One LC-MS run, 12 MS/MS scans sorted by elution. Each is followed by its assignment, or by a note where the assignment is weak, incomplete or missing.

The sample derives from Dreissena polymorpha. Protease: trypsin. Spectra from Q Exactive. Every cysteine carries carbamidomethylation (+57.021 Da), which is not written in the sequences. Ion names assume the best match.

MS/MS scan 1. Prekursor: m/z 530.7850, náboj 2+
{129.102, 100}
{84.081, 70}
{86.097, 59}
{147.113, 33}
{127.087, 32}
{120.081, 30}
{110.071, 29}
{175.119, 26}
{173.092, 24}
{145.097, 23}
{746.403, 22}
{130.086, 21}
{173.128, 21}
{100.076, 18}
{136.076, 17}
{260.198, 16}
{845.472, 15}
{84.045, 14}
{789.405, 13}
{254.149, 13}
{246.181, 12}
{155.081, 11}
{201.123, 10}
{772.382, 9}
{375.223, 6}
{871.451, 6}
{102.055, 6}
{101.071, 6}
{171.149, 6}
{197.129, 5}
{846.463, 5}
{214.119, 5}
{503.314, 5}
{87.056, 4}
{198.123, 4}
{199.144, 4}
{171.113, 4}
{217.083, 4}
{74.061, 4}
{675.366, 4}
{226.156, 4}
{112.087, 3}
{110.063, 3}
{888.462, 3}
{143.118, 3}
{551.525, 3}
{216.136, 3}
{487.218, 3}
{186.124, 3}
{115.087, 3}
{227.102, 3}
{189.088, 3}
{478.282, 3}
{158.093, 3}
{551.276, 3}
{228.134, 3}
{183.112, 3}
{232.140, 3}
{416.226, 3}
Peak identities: 147.113 [y1]; 260.198 [y2]; 375.223 [y3]; 675.366 [y5]; 789.405 [y6]; 173.092 [b2]; 129.102 [y1-H2O]; 130.086 [y1-NH3]; 772.382 [y6-NH3]; 871.451 [y7-NH3]; 155.081 [b2-H2O]; 254.149 [b3-H2O]; 145.097 [a2]; 74.061 [immonium T]; 84.045 [immonium E-H2O]; 84.081 [immonium K-NH3]; 86.097 [immonium L/I]; 87.056 [immonium N]; 102.055 [immonium E]
Putative peptide: ATVNEK[Carbamyl]DLK (0.75) or none of these (0.25)

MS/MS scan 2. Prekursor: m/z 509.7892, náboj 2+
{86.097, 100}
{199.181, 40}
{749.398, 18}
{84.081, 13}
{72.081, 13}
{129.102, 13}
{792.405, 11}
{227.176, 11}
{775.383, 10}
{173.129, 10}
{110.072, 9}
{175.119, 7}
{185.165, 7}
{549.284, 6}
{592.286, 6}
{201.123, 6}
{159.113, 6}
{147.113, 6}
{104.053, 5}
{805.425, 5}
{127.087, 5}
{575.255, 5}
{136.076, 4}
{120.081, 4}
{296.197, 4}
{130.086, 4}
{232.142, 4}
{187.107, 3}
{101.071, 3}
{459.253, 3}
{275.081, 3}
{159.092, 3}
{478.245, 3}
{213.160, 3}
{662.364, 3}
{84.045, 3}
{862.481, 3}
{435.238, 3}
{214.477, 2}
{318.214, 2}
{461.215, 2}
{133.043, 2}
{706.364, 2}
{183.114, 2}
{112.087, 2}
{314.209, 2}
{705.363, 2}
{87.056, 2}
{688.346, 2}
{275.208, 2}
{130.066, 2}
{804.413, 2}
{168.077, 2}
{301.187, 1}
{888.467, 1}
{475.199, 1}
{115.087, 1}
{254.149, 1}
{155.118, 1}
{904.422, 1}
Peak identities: 147.113 [y1]; 318.214 [y2]; 478.245 [y3]; 592.286 [y4]; 792.405 [y6]; 227.176 [b2]; 314.209 [b3]; 129.102 [y1-H2O]; 130.086 [y1-NH3]; 301.187 [y2-NH3]; 461.215 [y3-NH3]; 688.346 [y5-NH3]; 775.383 [y6-NH3]; 888.467 [y7-NH3]; 296.197 [b3-H2O]; 199.181 [a2]; 173.129 [int. LS-CO]; 183.114 [int. LS-H2O]; 201.123 [int. LS]; 275.081 [int. NC]; 475.199 [int. SINC]; 84.081 [immonium K-NH3]; 86.097 [immonium L/I]; 87.056 [immonium N]; 133.043 [immonium C(cam)]
Putative peptide: LLSINCK[Carbamyl]K (0.90)
Bond coverage: 6 of 7; Protein match: Secreted protein (DPMN_123999, A0A9D4GVC5)

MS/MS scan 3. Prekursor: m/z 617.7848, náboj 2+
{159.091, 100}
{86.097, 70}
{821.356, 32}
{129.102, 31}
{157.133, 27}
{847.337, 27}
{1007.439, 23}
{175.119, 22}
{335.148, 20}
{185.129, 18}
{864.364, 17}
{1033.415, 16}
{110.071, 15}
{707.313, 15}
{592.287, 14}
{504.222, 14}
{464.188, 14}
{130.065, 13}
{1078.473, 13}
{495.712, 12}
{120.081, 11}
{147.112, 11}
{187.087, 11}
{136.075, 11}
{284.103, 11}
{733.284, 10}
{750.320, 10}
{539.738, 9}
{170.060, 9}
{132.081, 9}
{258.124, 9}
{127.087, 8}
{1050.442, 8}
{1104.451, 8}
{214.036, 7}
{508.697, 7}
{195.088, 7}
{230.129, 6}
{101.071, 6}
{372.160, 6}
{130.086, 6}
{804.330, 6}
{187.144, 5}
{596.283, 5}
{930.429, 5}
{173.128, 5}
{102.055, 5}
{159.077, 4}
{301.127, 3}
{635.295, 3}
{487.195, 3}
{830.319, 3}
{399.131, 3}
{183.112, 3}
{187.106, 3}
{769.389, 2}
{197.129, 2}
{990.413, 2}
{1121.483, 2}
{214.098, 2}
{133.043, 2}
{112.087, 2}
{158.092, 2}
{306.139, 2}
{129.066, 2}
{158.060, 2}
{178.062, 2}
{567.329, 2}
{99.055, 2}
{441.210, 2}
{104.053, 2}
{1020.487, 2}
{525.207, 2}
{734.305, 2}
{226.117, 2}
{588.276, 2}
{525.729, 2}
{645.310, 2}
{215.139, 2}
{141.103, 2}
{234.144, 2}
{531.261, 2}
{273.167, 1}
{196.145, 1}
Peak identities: 175.119 [y1]; 335.148 [y2]; 464.188 [y3]; 592.287 [y4]; 707.313 [y5]; 821.356 [y6]; 1007.439 [y7]; 504.222 [y7^2]; 1078.473 [y8]; 539.738 [y8^2]; 158.092 [y1-NH3]; 804.330 [y6-NH3]; 990.413 [y7-NH3]; 495.712 [y7-NH3^2]; 129.102 [a1]; 230.129 [int. AW-CO]; 258.124 [int. AW]; 301.127 [int. WN]; 487.195 [int. AWND]; 86.097 [immonium L/I]; 102.055 [immonium E]; 112.087 [immonium R-NH3]; 133.043 [immonium C(cam)]; 159.091 [immonium W]
Putative peptide: [Carbamyl]-IAWNDKECR (0.65) or IAWNDK[Carbamyl]ECR (0.20) or none of these (0.15)
The fragments leave the site open.
Protein match: Propionyl-CoA carboxylase alpha chain, mitochondrial (DPMN_138067, A0A9D4JEA1)

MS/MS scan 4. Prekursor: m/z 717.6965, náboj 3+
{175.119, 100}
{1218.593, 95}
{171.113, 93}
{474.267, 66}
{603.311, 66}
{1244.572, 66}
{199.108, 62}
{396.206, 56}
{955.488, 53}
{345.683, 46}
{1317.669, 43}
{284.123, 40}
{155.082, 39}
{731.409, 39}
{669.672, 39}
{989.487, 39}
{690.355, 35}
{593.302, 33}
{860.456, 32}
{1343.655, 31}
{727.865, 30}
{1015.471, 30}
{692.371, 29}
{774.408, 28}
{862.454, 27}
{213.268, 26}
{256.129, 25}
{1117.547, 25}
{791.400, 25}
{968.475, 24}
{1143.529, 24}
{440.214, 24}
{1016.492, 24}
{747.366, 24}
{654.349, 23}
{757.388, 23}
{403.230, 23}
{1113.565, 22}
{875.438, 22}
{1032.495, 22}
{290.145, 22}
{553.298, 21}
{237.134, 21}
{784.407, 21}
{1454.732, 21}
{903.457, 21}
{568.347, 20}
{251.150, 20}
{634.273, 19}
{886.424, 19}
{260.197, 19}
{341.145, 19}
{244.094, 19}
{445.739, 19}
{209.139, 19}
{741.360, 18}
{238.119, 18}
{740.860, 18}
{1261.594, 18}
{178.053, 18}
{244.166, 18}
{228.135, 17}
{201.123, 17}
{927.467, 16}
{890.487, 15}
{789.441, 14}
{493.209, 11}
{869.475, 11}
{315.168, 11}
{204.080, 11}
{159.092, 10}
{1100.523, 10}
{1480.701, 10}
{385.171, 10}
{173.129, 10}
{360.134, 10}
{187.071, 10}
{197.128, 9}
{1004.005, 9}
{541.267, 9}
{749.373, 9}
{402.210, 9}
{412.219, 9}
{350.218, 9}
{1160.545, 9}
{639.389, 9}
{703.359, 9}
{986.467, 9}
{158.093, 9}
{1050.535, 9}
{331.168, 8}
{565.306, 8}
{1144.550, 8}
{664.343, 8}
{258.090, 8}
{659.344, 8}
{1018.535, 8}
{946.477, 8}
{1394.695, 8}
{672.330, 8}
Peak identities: 175.119 [y1]; 290.145 [y2]; 403.230 [y3]; 474.267 [y4]; 603.311 [y5]; 774.408 [y6]; 903.457 [y7]; 1032.495 [y8]; 1160.545 [y9]; 1261.594 [y10]; 749.373 [y12^2]; 199.108 [b2]; 256.129 [b3]; 385.171 [b4]; 541.267 [b6]; 654.349 [b7]; 791.400 [b8]; 396.206 [b8^2]; 445.739 [b9^2]; 158.093 [y1-NH3]; 757.388 [y6-NH3]; 886.424 [y7-NH3]; 1015.471 [y8-NH3]; 1143.529 [y9-NH3]; 1244.572 [y10-NH3]; 1343.655 [y11-NH3]; 672.330 [y11-NH3^2]; 1480.701 [y12-NH3]; 740.860 [y12-NH3^2]; 875.438 [y15-NH3^2]; 968.475 [y17-NH3^2]; 238.119 [b3-H2O]; 171.113 [a2]; 228.135 [a3]; 155.082 [int. PG]; 173.129 [int. VT-CO]; 187.071 [int. GE]; 201.123 [int. VT]; 209.139 [int. HV-CO]; 237.134 [int. HV]; 244.094 [int. GEG]; 251.150 [int. IH]; 284.123 [int. PGE]; 341.145 [int. PGEG]; 350.218 [int. VIH]; 440.214 [int. PGEGV]; 553.298 [int. PGEGVI]; 741.360 [y12-NH3^2+i]
Putative peptide: TPGEGVIHVTQEEK[Carbamyl]EAIDR (0.85) or none of these (0.15)
Bond coverage: 16 of 18

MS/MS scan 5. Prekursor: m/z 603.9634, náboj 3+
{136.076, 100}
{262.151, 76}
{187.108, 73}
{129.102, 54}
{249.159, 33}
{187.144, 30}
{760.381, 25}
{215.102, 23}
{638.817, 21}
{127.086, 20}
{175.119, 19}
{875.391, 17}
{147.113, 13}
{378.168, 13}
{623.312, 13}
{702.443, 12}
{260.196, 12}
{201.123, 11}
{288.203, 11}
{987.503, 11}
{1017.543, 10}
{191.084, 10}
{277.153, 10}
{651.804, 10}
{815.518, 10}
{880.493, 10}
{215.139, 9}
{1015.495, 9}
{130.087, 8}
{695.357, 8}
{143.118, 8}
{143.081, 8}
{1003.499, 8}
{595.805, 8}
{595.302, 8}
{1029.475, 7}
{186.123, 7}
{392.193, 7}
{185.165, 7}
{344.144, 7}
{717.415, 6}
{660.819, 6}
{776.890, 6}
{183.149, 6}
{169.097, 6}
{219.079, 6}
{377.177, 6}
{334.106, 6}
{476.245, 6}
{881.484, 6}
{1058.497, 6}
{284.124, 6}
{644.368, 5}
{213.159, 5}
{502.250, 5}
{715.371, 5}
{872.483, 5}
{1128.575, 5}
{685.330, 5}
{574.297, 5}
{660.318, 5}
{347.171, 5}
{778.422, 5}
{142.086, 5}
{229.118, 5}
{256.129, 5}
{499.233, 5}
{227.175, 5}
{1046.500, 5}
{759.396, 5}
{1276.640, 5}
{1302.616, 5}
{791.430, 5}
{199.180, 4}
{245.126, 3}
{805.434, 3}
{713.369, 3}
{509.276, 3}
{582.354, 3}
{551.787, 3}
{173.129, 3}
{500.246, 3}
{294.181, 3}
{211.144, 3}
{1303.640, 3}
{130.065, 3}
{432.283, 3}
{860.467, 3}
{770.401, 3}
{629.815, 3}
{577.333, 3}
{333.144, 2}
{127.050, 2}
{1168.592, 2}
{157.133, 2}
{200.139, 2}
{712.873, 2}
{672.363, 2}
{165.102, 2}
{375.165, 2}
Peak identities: nothing assigned
Putative peptide: unassigned

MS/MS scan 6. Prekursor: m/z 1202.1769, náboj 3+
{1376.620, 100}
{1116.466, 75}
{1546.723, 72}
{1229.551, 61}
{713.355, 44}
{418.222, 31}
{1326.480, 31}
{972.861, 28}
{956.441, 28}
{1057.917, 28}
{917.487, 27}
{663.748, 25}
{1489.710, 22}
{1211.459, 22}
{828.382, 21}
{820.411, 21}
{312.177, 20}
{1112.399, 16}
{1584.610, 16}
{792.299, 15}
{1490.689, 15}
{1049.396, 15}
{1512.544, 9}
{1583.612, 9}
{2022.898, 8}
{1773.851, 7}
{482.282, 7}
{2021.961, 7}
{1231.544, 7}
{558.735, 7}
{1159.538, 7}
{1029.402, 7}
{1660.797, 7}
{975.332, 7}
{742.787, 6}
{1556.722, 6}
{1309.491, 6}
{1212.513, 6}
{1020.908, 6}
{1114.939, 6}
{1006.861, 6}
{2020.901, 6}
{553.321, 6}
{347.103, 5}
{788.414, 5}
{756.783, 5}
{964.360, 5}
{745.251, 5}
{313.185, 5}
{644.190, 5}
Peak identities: 312.177 [y2]; 482.282 [y4]; 553.321 [y5]; 713.355 [y6]; 828.382 [y7]; 956.441 [y8]; 1116.466 [y9]; 558.735 [y9^2]; 1229.551 [y10]; 1376.620 [y11]; 1489.710 [y12]; 1546.723 [y13]; 1773.851 [y15]; 2020.901 [y17]; 347.103 [b3]; 644.190 [b5]; 745.251 [b6]; 975.332 [b8]; 1112.399 [b9]; 1211.459 [b10]; 1326.480 [b11]; 663.748 [b11^2]; 1512.544 [b12]; 756.783 [b12^2]; 1583.612 [b13]; 792.299 [b13^2]; 972.861 [b16^2]; 1029.402 [b17^2]; 1057.917 [b18^2]; 1212.513 [y10-NH3]; 964.360 [b16-NH3^2]; 1049.396 [b18-NH3^2]; 1584.610 [b13+i]
Putative peptide: CADCHTTEHVDWASCNLGIFLCQDCAGIHR at M+1 (0.99)
Bond coverage: 22 of 29; Protein match: Uncharacterized protein (DPMN_026635, A0A9D4LRI0)

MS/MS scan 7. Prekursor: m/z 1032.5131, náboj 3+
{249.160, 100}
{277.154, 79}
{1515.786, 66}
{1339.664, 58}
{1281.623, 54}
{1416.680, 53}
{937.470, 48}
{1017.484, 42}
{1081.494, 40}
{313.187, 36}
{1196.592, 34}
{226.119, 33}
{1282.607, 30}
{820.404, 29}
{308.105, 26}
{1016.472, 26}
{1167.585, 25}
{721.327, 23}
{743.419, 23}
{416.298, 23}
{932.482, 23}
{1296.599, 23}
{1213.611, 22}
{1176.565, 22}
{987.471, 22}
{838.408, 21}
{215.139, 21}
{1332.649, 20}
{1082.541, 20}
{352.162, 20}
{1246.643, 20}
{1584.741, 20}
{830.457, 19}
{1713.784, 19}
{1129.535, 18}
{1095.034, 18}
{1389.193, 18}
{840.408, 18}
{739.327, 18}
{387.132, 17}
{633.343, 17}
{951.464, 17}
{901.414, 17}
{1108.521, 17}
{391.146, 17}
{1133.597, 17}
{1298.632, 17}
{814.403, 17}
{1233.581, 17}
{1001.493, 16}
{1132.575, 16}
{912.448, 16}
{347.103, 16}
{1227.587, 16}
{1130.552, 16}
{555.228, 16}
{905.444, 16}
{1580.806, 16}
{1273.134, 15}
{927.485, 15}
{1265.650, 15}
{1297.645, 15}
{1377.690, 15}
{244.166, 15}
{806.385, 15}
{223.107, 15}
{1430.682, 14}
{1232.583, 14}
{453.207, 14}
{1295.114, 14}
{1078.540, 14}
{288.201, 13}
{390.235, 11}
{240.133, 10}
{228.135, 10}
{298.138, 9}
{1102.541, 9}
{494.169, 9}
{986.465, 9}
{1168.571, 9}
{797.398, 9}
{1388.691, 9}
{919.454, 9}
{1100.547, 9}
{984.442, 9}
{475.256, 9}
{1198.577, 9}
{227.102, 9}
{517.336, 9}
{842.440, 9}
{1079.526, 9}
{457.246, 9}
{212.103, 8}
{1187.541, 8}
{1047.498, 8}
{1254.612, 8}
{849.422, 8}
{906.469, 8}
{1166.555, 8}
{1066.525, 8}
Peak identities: nothing assigned
Putative peptide: no reliable match

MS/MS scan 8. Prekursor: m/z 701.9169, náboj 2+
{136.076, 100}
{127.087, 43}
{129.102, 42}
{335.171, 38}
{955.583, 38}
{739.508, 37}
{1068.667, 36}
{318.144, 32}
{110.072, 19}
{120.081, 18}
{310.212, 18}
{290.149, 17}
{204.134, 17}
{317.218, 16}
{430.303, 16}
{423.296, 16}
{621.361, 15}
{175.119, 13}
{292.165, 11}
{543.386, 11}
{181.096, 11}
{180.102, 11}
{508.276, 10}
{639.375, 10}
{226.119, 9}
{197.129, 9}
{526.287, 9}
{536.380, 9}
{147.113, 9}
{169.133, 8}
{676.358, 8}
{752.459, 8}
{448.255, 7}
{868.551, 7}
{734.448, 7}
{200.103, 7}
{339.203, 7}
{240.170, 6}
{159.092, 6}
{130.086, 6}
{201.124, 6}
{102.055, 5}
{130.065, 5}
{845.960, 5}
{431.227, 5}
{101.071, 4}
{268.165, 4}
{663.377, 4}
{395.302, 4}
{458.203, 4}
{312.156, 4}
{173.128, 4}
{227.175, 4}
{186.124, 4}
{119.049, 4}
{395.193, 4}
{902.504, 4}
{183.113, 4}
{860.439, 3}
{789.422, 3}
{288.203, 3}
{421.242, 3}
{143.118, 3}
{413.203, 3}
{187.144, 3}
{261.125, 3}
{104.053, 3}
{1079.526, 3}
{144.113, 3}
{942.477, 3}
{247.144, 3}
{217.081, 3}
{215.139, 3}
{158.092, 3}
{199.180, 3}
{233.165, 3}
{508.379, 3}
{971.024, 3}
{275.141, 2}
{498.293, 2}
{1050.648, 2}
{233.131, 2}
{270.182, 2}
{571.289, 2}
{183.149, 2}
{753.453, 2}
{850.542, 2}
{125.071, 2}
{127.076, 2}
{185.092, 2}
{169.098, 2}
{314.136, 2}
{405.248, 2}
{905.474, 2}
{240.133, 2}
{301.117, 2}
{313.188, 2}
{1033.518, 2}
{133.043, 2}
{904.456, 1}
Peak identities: 147.113 [y1]; 204.134 [y2]; 317.218 [y3]; 430.303 [y4]; 543.386 [y5]; 739.508 [y7]; 868.551 [y8]; 955.583 [y9]; 1068.667 [y10]; 335.171 [b2]; 448.255 [b3]; 129.102 [y1-H2O]; 130.086 [y1-NH3]; 186.124 [y2-H2O]; 850.542 [y8-H2O]; 1050.648 [y10-H2O]; 318.144 [b2-NH3]; 431.227 [b3-NH3]; 169.133 [int. PV-CO]; 173.128 [int. LS-CO]; 183.113 [int. LS-H2O]; 197.129 [int. PV]; 199.180 [int. LL-CO]; 201.124 [int. LS]; 217.081 [int. SE]; 227.175 [int. LL]; 310.212 [int. PVL]; 314.136 [int. SEP]; 413.203 [int. SEPV]; 423.296 [int. PVLL]; 536.380 [int. PVLLL]; 102.055 [immonium E]; 136.076 [immonium Y]
Putative peptide: YK[Carbamyl]LSEPVLLLGK (0.90)
Bond coverage: 9 of 11; Protein match: Small ribosomal subunit protein uS9 (DPMN_006283, A0A9D4MRP1)

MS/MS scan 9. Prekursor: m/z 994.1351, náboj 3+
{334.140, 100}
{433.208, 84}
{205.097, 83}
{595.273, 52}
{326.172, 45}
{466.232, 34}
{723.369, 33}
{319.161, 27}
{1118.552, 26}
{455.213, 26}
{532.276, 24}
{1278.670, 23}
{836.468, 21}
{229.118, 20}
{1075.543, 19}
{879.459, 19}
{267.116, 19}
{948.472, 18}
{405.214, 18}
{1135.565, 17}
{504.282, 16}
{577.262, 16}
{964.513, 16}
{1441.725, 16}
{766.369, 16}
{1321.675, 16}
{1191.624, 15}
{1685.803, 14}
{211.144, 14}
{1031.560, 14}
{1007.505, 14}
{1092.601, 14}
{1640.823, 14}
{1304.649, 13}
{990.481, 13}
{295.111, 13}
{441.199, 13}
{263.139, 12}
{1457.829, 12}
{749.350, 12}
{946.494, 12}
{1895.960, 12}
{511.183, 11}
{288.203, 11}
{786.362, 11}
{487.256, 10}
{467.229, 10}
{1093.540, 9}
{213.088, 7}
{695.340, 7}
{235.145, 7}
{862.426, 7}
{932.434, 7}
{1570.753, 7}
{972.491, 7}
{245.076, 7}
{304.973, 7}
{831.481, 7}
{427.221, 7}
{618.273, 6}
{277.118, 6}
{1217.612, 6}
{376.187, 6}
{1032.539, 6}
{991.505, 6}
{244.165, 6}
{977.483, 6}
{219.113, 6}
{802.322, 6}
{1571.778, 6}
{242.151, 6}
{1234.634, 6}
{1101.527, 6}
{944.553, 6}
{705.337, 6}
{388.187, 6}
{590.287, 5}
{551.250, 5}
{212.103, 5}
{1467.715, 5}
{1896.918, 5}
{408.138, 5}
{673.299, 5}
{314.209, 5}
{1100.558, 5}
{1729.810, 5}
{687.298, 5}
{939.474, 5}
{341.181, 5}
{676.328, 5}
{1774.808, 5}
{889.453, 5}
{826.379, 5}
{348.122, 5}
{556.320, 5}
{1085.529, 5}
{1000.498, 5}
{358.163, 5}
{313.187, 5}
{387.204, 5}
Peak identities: nothing assigned
Putative peptide: unknown

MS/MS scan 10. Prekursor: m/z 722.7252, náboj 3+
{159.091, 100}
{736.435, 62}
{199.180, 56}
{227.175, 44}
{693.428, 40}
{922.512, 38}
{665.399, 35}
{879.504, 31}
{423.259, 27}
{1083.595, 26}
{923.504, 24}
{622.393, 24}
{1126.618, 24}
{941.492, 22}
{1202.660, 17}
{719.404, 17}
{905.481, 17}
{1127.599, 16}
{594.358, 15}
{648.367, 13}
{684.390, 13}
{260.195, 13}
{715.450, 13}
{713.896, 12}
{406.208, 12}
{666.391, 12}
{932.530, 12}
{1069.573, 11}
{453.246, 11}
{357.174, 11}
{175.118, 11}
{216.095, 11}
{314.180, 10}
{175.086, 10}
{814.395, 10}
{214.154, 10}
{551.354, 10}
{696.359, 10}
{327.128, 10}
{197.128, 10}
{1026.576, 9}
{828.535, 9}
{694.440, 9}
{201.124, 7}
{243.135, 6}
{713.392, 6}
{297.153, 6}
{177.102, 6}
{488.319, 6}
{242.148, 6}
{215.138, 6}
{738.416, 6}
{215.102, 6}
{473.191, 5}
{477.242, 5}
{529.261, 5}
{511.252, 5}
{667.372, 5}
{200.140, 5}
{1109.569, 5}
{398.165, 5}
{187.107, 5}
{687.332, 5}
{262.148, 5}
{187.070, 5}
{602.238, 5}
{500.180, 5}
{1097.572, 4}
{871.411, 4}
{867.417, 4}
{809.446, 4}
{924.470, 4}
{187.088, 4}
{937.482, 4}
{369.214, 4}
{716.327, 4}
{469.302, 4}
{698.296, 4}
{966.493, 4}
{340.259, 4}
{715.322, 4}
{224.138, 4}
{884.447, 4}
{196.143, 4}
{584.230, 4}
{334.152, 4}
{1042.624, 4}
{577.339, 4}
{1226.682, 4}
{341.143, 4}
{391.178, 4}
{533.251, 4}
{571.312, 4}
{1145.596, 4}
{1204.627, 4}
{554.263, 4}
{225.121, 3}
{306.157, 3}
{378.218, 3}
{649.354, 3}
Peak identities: 260.195 [y2]; 423.259 [y3]; 594.358 [y4]; 665.399 [y5]; 736.435 [y6]; 922.512 [y7]; 1069.573 [y8]; 1126.618 [y9]; 227.175 [b2]; 340.259 [b3]; 469.302 [b4]; 684.390 [b6]; 941.492 [b9]; 1097.572 [b11]; 577.339 [y4-NH3]; 648.367 [y5-NH3]; 719.404 [y6-NH3]; 905.481 [y7-NH3]; 453.246 [y7-NH3^2]; 1109.569 [y9-NH3]; 666.391 [b6-H2O]; 667.372 [b6-NH3]; 809.446 [b8-NH3]; 924.470 [b9-NH3]; 199.180 [a2]; 187.070 [int. AD]; 187.107 [int. DV-CO]; 215.102 [int. DV]; 215.138 [int. IE-CO]; 216.095 [int. NT]; 225.121 [int. IE-H2O]; 243.135 [int. IE]; 306.157 [int. FW-CO]; 314.180 [int. AAK[Carbamyl]]; 334.152 [int. FW]; 357.174 [int. IEN]; 391.178 [int. GFW]; 406.208 [int. AK[Carbamyl]Y]; 477.242 [int. AAK[Carbamyl]Y]; 159.091 [immonium W]
Putative peptide: LIIENTAADVGFWAAK[Carbamyl]YIK (0.90)
Bond coverage: 13 of 18; Protein match: Glucosamine-6-phosphate isomerase (DPMN_115620, A0A9D4QTI7)

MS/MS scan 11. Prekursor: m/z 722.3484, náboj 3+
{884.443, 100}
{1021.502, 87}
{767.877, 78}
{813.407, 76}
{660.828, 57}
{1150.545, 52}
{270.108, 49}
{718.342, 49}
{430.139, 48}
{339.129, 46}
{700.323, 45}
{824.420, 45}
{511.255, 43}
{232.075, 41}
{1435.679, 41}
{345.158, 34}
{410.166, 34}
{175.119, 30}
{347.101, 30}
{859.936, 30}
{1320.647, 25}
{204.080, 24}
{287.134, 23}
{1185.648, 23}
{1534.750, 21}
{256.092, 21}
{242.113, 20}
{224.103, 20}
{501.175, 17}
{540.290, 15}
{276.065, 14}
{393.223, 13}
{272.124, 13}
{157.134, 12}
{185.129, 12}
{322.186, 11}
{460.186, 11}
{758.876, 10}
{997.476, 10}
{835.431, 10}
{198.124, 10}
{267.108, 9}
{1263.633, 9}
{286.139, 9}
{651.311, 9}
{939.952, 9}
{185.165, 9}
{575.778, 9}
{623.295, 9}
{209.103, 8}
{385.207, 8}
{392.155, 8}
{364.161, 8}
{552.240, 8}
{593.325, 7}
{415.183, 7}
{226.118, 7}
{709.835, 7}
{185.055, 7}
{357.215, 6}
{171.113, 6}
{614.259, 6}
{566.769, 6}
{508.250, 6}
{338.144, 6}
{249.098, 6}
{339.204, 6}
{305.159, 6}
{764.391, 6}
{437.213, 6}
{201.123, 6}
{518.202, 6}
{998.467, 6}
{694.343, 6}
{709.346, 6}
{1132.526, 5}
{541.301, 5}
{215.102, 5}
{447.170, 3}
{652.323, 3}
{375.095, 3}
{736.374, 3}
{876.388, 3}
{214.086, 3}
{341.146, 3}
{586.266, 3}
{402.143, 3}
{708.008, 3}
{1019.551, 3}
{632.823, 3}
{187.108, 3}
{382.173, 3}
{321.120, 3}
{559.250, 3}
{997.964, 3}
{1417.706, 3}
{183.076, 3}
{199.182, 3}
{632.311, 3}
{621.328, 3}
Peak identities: 175.119 [y1]; 322.186 [y2]; 393.223 [y3]; 540.290 [y4]; 700.323 [y5]; 813.407 [y6]; 884.443 [y7]; 1021.502 [y8]; 511.255 [y8^2]; 1150.545 [y9]; 575.778 [y9^2]; 1263.633 [y10]; 1320.647 [y11]; 660.828 [y11^2]; 1435.679 [y12]; 718.342 [y12^2]; 1534.750 [y13]; 767.877 [y13^2]; 824.420 [y14^2]; 859.936 [y15^2]; 939.952 [y16^2]; 287.134 [b2]; 447.170 [b3]; 518.202 [b4]; 508.250 [b9^2]; 305.159 [y2-NH3]; 1132.526 [y9-H2O]; 566.769 [y9-H2O^2]; 709.835 [y12-NH3^2]; 758.876 [y13-H2O^2]; 270.108 [b2-NH3]; 430.139 [b3-NH3]; 501.175 [b4-NH3]; 614.259 [b5-NH3]; 998.467 [b9-NH3]; 157.134 [int. AI-CO]; 171.113 [int. GL]; 185.129 [int. AI]; 187.108 [int. VD-CO]; 204.080 [int. CA-CO]; 209.103 [int. HA]; 215.102 [int. VD]; 232.075 [int. CA]; 249.098 [int. EH-H2O]; 267.108 [int. EH]; 272.124 [int. VDG]; 276.065 [int. DC]; 286.139 [int. DGL]; 338.144 [int. EHA]; 345.158 [int. CAI]; 347.101 [int. DCA]; 385.207 [int. IVDG]; 415.183 [int. DGLE]; 437.213 [int. GLEH]; 460.186 [int. DCAI]
Putative peptide: K[Carbamyl]DCAIVDGLEHALCFAFR (0.90)
Bond coverage: 16 of 17; Protein match: Glycoside hydrolase family 38 N-terminal domain-containing protein (DPMN_140453, A0A9D4JLR3)

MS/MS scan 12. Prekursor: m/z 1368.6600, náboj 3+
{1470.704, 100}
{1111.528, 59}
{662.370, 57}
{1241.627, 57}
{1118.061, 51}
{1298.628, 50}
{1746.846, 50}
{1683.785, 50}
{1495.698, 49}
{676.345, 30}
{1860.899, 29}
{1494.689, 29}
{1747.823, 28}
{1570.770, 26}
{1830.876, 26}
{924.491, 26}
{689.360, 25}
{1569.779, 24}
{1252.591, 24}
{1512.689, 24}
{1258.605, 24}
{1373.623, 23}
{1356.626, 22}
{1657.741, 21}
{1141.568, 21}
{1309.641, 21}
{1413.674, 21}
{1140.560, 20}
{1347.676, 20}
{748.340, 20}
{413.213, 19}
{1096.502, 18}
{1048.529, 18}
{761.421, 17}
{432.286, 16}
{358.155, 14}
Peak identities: 432.286 [y4]; 662.370 [y6]; 924.491 [y8]; 1140.560 [y10]; 1241.627 [y11]; 1356.626 [y12]; 1470.704 [y13]; 1569.779 [y14]; 1683.785 [y15]; 1830.876 [y16]; 676.345 [b5]; 1096.502 [b9]; 1512.689 [b13]; 1494.689 [b13-H2O]; 1657.741 [b14-H2O]; 1258.605 [b23-NH3^2]; 1141.568 [y10+i]; 1495.698 [b13-H2O+i]; 1570.770 [y14+i]
Putative peptide: VYYHLGSFEDSLTYALGAGNLFNVNDTSEYVETTIAK at M+2 (0.80) or VYYHLGSFEDSLTYALGAGN[Deamidated]LFNVNDTSEYVETTIAK at M+1 (0.05)
Either deamidation, or the instrument picked a heavier isotope.
Protein match: 26S proteasome non-ATPase regulatory subunit 1/RPN2 N-terminal domain-containing protein (DPMN_138149, A0A9D4G390)